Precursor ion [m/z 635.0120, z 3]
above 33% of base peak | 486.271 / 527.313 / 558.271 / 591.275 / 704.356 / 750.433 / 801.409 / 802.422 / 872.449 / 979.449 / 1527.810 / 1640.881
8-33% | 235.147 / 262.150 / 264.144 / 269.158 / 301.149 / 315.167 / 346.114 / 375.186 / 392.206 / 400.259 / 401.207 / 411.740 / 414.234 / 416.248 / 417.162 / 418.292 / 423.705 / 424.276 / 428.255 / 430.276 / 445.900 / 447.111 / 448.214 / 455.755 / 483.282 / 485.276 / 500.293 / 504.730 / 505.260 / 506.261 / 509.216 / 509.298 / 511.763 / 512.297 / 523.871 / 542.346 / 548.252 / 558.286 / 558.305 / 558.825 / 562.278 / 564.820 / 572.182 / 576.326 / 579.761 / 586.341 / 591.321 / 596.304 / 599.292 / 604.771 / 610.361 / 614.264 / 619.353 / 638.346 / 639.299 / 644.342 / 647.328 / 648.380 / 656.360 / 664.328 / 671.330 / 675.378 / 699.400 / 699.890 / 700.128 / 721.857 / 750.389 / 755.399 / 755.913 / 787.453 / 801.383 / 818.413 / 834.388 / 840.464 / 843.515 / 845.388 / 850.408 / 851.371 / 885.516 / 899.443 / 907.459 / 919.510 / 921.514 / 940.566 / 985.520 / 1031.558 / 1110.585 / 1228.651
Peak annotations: y5 (591.275); y6 +L (704.356); y7 +P (801.409); y7++ (401.207); y8 +A (872.449); y9 +L (985.520); y11 +KD (1228.651); y13++ +LG (699.890); y14 +E (1527.810); y15 +I (1640.881); b4 (505.260); b6 +LG (675.378); b9 +KDL (1031.558); y7-H2O++ (392.206); y14-H2O++ (755.399); b11-H2O++ (591.321); b14-H2O++ (755.913); a2 (235.147); int GKD (301.149); int LGKD (414.234); int TDAE (417.162)
Ranked matches:
1) YVIELGKDLAPLTDAER (0.99)
Formula: C85H139N21O28 | Share of listed intensity explained: 28% | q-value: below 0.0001 | Taxon: Caulobacter vibrioides | Precursor neutral mass: 1902.014 Da | Order taken from the database: Y1-V2, L5-G6, K7-D8, T13-R17

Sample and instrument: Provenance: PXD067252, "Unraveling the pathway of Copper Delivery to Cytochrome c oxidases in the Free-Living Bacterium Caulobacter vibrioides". Taxon: Caulobacter vibrioides NA1000. Recorded for this sample: strain: NA1000; material: whole cells. The proteins had been digested by trypsin. The experiment used timsTOF Pro as its mass spectrometer.